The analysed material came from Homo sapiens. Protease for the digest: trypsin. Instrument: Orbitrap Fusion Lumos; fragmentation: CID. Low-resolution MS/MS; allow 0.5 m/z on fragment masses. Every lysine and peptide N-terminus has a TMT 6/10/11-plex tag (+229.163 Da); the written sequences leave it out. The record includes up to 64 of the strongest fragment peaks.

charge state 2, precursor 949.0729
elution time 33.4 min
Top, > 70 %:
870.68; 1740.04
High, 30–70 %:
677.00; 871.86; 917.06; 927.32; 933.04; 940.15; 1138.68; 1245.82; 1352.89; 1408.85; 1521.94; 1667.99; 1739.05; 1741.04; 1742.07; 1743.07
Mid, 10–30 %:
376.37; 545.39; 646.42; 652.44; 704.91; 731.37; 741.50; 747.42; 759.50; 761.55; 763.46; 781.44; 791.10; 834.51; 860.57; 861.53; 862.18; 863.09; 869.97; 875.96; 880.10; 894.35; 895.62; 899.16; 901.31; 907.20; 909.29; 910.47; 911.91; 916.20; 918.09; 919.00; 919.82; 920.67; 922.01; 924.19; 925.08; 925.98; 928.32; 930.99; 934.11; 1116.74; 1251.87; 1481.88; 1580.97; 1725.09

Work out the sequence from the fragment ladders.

The neutral mass is 1896.131 Da for the 2+ precursor at m/z 949.0729.

Take water plus a proton (19.018) as the start and read the y series from the C-terminus:
y1 376.37: +357.35 = K(+229.16)
y3 652.44: +276.07 = a gap (could be E + F, or E + M(+15.99), or L/I + Y, in either order)
y4 781.44: +129.00 = E
y5 1138.68: +357.24 = K(+229.16)
y6 1251.87: +113.19 = L/I
y7 1352.89: +101.02 = T
y8 1481.88: +128.99 = E
y9 1580.97: +99.09 = V
Taking the last y ion from MH+ leaves 316.17 = S with the terminal +229.16

b ladder, starting at 1.007 for a proton, read from the N-terminus:
b? 545.39: +544.38 = a gap (could be E + W, after taking off the terminal +229.16, in either order)
b? 646.42: +101.03 = T
b? 759.50: +113.08 = L/I
b? 1116.74: +357.24 = K(+229.16)
b? 1245.82: +129.08 = E
b? 1408.85: +163.03 = maybe Y
b? 1521.94: +113.09 = L/I
Gap from the last b ion to MH+ - H2O: 357.19 = K(+229.16)

What the steps support is SVETLKE(163.03 Da)LK; they leave the rest open. Mass does not tell L from I, so L stands for either.

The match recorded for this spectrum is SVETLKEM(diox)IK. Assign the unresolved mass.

Gap 163.03 -> M(diox) (163.030)
Total: 1896.121 Da calculated, 1896.131 Da from the precursor.

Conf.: 90%
Peak labels: 376.37 [y1]; 545.39 [b3]; 646.42 [b4]; 652.44 [y3]; 677.00 [y7²⁺]; 704.91 [b8²⁺]; 741.50 [b5-H2O or y8²⁺]; 759.50 [b5]; 761.55 [b9²⁺]; 763.46 [y4-H2O]; 781.44 [y4]; 791.10 [y9²⁺]; 940.15 [precursor-H2O²⁺]; 1116.74 [b6]; 1138.68 [y5]; 1245.82 [b7]; 1251.87 [y6]; 1352.89 [y7]; 1408.85 [b8]; 1481.88 [y8]; 1521.94 [b9]; 1580.97 [y9]